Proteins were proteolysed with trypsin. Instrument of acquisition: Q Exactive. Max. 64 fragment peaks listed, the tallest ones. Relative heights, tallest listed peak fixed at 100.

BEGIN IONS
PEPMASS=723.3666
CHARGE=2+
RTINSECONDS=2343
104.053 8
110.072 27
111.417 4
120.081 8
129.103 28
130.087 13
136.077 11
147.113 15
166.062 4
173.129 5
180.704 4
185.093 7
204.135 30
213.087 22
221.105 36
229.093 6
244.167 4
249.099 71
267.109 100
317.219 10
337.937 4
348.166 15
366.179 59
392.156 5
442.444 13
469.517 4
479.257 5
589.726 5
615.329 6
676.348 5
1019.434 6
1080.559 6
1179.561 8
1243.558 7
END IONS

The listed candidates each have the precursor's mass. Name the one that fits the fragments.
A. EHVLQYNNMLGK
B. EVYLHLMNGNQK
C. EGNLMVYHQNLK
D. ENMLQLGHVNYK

A; EHVLQYNNMLGK.

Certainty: confident
Marked peaks:
mz,ion
104.053,imm(M)
110.072,imm(H)
129.103,y1-H2O
130.087,y1-NH3
136.077,imm(Y)
147.113,y1
204.135,y2
229.093,int NN
249.099,b2-H2O
267.109,b2
317.219,y3
348.166,b3-H2O
366.179,b3
392.156,int YNN
479.257,b4
676.348,y6
1080.559,y9